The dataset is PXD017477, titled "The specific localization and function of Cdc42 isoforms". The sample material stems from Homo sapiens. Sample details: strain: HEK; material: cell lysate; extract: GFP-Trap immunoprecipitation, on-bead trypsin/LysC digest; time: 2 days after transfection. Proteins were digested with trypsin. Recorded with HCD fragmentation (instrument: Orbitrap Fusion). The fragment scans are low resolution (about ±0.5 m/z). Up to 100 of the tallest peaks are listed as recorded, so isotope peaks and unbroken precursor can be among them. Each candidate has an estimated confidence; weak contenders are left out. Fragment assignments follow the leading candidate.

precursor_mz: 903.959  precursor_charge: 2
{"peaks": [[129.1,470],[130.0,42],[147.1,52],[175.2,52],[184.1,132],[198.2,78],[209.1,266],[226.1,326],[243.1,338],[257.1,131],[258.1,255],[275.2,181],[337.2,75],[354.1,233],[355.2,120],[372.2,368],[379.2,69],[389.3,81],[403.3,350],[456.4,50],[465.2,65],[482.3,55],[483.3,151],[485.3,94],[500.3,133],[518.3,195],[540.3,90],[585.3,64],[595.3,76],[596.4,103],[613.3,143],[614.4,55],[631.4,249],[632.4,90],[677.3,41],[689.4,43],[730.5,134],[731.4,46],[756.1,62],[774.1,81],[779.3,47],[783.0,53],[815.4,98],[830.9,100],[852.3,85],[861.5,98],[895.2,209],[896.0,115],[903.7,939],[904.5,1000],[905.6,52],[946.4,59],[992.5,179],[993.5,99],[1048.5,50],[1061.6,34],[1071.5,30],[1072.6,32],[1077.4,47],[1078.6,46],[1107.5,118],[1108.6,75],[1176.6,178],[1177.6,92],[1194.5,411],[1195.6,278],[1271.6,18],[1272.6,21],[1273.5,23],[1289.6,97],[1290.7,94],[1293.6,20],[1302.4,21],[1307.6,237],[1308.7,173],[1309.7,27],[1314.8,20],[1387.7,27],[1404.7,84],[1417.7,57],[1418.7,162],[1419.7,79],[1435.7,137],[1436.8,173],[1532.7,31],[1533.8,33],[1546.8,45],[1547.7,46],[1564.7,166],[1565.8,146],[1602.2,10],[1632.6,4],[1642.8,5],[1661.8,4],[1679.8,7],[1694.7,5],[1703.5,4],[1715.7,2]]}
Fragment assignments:
  147.1 y(1)
  275.2 y(2)
  403.3 y(3)
  518.3 y(4)
  631.4 y(5)
  730.5 y(6)
  861.5 y(7)
  992.5 y(8)
  1107.5 y(9)
  1194.5 y(10)
  1307.6 y(11)
  1435.7 y(12)
  1564.7 y(13)
  783.0 y(13) 2+
  243.1 b(2)
  372.2 b(3)
  613.3 b(5)
  815.4 b(7)
  946.4 b(8)
  1077.4 b(9)
  1176.6 b(10)
  1289.6 b(11)
  1404.7 b(12)
  1532.7 b(13)
  830.9 b(14) 2+
  129.1 y(1)-H2O
  257.1 y(2)-H2O
  258.1 y(2)-NH3
  1417.7 y(12)-H2O
  1418.7 y(12)-NH3
  1546.8 y(13)-H2O
  226.1 b(2)-NH3
  354.1 b(3)-H2O
  482.3 b(4)-H2O
  595.3 b(5)-H2O
  596.4 b(5)-NH3
  1271.6 b(11)-H2O
  1272.6 b(11)-NH3
  1387.7 b(12)-NH3
  1642.8 b(14)-H2O
  585.3 a(5)
  500.3 b(4) or y(4)-H2O
  895.2 prec-H2O 2+
  632.4 y(5) isotope
  731.4 y(6) isotope
  993.5 y(8) isotope
  1108.6 y(9) isotope
  1195.6 y(10) isotope
  1290.7 b(11) isotope
  1308.7 y(11) isotope
  1419.7 y(12)-NH3 isotope
  1533.8 b(13) isotope
  1565.8 y(13) isotope
Sequences that fit:
1. NKEQLSDMMVLDKQK 99%
PTMs: none; Chemical formula: C75H131N21O26S2; Matched intensity: 63%; Species: Homo sapiens; Observed mass: 1805.903 Da; Order not fixed by the main ion series: N1-K2